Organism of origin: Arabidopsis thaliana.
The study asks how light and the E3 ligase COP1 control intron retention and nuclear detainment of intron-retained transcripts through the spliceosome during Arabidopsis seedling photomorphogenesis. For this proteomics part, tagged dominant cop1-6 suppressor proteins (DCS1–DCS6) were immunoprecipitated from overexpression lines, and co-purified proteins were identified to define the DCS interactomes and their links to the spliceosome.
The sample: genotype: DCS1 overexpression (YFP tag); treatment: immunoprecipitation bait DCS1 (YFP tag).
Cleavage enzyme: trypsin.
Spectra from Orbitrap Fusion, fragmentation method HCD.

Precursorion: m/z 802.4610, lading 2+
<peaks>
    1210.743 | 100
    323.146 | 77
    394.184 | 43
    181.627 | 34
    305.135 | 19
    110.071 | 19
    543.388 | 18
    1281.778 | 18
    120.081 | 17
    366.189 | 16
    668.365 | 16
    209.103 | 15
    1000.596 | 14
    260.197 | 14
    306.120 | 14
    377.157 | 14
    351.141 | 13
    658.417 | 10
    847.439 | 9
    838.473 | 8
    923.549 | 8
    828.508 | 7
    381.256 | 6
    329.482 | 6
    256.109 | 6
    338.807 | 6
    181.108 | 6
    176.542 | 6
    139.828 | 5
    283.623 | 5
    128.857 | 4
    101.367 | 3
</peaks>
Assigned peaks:
* 1210.743 = y12
* 323.146 = b3
* 394.184 = b4
* 305.135 = b3-H2O
* 110.071 = imm H
* 543.388 = y5
* 1281.778 = y13
* 366.189 = a4
* 209.103 = int. HA
* 1000.596 = y10
* 260.197 = y2
* 306.120 = b3-NH3
* 377.157 = b4-NH3
* 658.417 = y6
* 847.439 = b9
* 181.108 = int. HA-CO
Rank 1: ANHAPIATAVDIGILK
Est. probability: 99%
Elemental formula: C72H122N20O21
Monoisotopic mass: 1602.9093 Da
Mass error: -1.2 ppm
Matched intensity: 73%
Bonds covered: 7 of 15
From protein: ATP synthase epsilon chain, chloroplastic (atpE, P09468)
Protein positions: 35-50
Organism: Arabidopsis thaliana
Termini: one end was not made by the enzyme